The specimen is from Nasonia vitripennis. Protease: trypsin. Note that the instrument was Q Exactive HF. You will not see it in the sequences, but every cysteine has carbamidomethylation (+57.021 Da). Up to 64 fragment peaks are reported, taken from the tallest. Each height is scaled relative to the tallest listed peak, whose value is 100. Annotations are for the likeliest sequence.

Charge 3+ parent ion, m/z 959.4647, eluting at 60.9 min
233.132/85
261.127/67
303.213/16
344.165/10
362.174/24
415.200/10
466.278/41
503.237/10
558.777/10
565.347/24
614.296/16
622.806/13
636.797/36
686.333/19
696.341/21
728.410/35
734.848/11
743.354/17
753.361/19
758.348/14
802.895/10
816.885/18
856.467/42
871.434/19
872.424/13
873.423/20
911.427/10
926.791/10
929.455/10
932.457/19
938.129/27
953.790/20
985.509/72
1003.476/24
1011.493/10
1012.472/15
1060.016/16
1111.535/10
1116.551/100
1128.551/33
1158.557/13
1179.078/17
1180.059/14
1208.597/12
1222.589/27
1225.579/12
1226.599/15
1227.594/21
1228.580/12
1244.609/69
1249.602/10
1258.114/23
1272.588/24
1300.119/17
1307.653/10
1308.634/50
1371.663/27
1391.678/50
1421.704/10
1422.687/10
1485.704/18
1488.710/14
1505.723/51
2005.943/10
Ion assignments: {"1116.551": "y8", "233.132": "a2", "985.509": "y7", "1244.609": "y9", "261.127": "b2", "1505.723": "y11", "1308.634": "y22^2", "1391.678": "y10", "856.467": "y6", "466.278": "y3", "636.797": "b12^2", "728.410": "y5", "1128.551": "y18^2", "938.129": "p-CH4SO^3", "1371.663": "b13", "1222.589": "y20^2", "565.347": "y4", "1003.476": "y16^2", "362.174": "b3", "1272.588": "b12", "1258.114": "y21^2", "1227.594": "y9-NH3", "696.341": "y10^2", "953.790": "p-NH3^3", "753.361": "y11^2", "686.333": "b13^2", "871.434": "b8", "816.885": "b15^2", "1485.704": "b14", "1300.119": "y22-NH3^2", "1179.078": "y19^2", "743.354": "b14^2", "1060.016": "y17^2", "303.213": "y2", "614.296": "y9-NH3^2", "1226.599": "y9-H2O", "758.348": "b7", "1488.710": "y11-NH3", "622.806": "y9^2", "1158.557": "b11", "1208.597": "b12-CH4SO", "734.848": "b14-NH3^2", "415.200": "b4-H2O", "1307.653": "b13-CH4SO", "802.895": "y12^2", "1011.493": "b10-H2O", "344.165": "b3-H2O", "2005.943": "y16", "1249.602": "y21-NH3^2", "1421.704": "b14-CH4SO", "558.777": "y8^2"}
Matches: {"M[Oxidation]LTASTHLGTENVNFQMEQYVYKR": "99%"}
PTMs: oxidation on M1; Chemical formula: C125H194N34O40S2; Error: +3.1 ppm; Explained intensity: 89%; Protein: Small ribosomal subunit protein uS2 (100116902, A0A7M7H7K0); Order taken from the database: M1-L2, G9-E11, K23-R24